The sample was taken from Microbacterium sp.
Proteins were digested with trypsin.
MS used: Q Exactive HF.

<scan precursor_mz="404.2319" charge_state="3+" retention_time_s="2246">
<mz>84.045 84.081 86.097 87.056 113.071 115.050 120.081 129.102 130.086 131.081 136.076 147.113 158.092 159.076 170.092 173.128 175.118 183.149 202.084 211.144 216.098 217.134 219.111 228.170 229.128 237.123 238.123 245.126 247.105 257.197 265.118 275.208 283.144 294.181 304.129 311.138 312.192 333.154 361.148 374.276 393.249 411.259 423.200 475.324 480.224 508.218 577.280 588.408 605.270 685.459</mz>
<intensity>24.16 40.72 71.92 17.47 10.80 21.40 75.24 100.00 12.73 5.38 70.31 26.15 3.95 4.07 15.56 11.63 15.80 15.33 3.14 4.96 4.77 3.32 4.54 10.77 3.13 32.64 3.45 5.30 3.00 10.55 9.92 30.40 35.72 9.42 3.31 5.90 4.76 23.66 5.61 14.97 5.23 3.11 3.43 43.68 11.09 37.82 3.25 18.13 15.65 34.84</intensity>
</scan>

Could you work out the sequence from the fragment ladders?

The precursor at m/z 404.2319, charge 3+, has a neutral mass of 1209.674 Da.

The y series goes from the C-terminus, and its starting value is water plus a proton (19.018):
y1 147.113: +128.095 = K
y2 275.208: +128.095 = K
y3 374.276: +99.068 = V
y4 475.324: +101.048 = T
y5 588.408: +113.084 = L/I
y6 685.459: +97.051 = P
The whole peptide (MH+) lies 525.22 above the last y ion, matching residues not identified by this step

Starting from a proton (1.007), the b series reads from the N-terminus:
b? 115.050: +114.043 = maybe N, or G + G
b? 216.098: +101.048 = T

Across the two ladders, b 216.098 to the complement of y 685.459: 310.13 = maybe F + Y; order not shown

Together the steps give {114.043}T{310.13}PLTVKK, with each open stretch written as its mass. L = Leu or Ile.

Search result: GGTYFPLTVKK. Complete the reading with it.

The gap of 114.043 is GG, calculated 114.043.
The gap of 310.13 is YF, calculated 310.132.
The whole peptide comes to 1209.676 Da, against 1209.674 measured.

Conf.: almost certain
Ions assigned: 147.113 = y1, 275.208 = y2, 374.276 = y3, 475.324 = y4, 588.408 = y5, 685.459 = y6, 115.050 = b2, 216.098 = b3, 129.102 = y1-H2O, 130.086 = y1-NH3, 257.197 = y2-H2O, 361.148 = b4-H2O, 508.218 = b5-H2O, 605.270 = b6-H2O, 87.056 = a2, 131.081 = GT-CO internal, 159.076 = GT internal, 183.149 = PL-CO internal, 211.144 = PL internal, 217.134 = FP-CO internal, 228.170 = VK internal, 237.123 = TY-CO internal, 245.126 = FP internal, 265.118 = TY internal, 283.144 = YF-CO internal, 294.181 = PLT-H2O internal, 311.138 = YF internal, 312.192 = PLT internal, 411.259 = PLTV internal, 84.081 = imm(K-NH3), 86.097 = imm(L/I), 120.081 = imm(F), 136.076 = imm(Y)